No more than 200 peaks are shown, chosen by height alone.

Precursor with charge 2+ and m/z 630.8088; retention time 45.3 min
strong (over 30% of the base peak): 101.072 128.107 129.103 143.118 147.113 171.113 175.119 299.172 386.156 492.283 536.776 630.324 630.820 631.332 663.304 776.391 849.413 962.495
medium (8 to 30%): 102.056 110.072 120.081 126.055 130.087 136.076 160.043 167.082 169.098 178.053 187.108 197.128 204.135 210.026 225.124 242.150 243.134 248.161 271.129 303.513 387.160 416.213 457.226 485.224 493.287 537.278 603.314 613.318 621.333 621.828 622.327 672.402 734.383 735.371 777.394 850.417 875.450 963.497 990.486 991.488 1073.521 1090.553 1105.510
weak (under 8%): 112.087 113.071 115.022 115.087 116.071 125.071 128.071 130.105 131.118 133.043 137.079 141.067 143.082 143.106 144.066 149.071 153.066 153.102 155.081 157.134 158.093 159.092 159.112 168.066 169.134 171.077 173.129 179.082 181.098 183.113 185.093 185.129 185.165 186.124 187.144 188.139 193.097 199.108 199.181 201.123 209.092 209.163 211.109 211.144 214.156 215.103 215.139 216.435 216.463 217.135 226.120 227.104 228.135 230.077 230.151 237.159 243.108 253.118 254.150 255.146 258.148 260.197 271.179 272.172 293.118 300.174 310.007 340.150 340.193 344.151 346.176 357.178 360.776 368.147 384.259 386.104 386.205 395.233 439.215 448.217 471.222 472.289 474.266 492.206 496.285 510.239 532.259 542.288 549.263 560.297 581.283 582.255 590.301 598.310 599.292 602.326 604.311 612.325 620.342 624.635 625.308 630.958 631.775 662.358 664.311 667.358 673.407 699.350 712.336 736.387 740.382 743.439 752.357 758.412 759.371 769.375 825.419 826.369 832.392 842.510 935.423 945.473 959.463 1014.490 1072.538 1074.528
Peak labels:
  102.056 E immonium
  112.087 R-NH3 immonium
  128.107 a1
  158.093 y1-NH3
  175.119 y1
  243.134 a2
  253.118 b2-H2O
  271.129 b2
  368.147 b3-H2O
  386.156 b3
  387.160 b3 isotope
  416.213 int INTS
  448.217 y4
  457.226 a4
  485.224 b4
  549.263 y5
  598.310 b5
  663.304 y6
  664.311 y6 isotope
  759.371 y7-NH3
  776.391 y7
  777.394 y7 isotope
  990.486 y9
  991.488 y9 isotope
  1105.510 y10
Matches:
1. [Acetyl]-IDDVINTSGER	85%
Elemental formula: C51H85N15O22 | Calculated mass: 1259.5994 Da | Mass error: +2.9 ppm | Share of listed intensity explained: 18% | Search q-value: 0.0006 | Precursor neutral mass: 1259.603 Da

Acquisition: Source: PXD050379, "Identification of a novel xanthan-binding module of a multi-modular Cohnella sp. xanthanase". Sample from Cohnella sp. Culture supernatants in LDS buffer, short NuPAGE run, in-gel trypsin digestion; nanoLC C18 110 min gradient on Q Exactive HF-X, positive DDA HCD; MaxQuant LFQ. The proteins were cleaved with trypsin. MS/MS fragmentation: HCD.